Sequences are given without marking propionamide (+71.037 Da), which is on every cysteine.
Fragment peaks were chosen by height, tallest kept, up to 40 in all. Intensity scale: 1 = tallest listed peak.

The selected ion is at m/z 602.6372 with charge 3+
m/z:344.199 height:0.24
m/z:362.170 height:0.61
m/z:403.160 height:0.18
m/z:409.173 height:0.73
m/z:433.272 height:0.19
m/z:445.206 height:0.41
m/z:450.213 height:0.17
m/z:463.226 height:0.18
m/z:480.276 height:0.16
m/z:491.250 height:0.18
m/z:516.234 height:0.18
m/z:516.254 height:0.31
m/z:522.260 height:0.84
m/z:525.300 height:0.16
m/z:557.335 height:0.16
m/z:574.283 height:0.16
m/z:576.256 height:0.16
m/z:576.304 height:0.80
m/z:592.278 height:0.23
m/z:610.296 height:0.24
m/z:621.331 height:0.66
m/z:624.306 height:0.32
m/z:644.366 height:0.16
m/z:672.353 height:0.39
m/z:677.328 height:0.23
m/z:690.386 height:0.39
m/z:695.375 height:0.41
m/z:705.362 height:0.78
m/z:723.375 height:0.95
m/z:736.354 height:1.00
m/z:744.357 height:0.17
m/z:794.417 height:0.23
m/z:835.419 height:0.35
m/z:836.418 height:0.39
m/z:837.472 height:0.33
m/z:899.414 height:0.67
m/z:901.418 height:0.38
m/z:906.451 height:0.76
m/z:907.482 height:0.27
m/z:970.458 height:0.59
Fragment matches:
* 344.199 = b3-H2O
* 362.170 = FVD internal
* 409.173 = y3
* 450.213 = y7++
* 491.250 = YDVL internal
* 522.260 = y4
* 576.304 = b5
* 621.331 = y5
* 672.353 = y6-CH4SO
* 695.375 = a6
* 705.362 = b6-H2O
* 723.375 = b6
* 736.354 = y6
* 835.419 = y7-CH4SO
* 899.414 = y7
* 907.482 = b8
* 970.458 = y8
Best hit: ITFVDFLAYDVLDM(ox)K 99%
Formula: C85H128N16O25S
Monoisotopic mass: 1804.8957 Da
Precursor mass error: -3.3 ppm
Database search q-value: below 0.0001
Organism: Homo sapiens
Observed mass: 1804.890 Da
Residues the ladder does not order: I1-D5, D13-K15

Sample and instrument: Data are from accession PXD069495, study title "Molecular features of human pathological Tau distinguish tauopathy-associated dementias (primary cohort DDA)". The biological source of the sample is Homo sapiens. Experimental condition: material: cerebral cortex; clinical group: chronic traumatic encephalopathy; extract: sarkosyl-insoluble fraction. Cleavage enzyme: trypsin. Recorded on timsTOF Pro.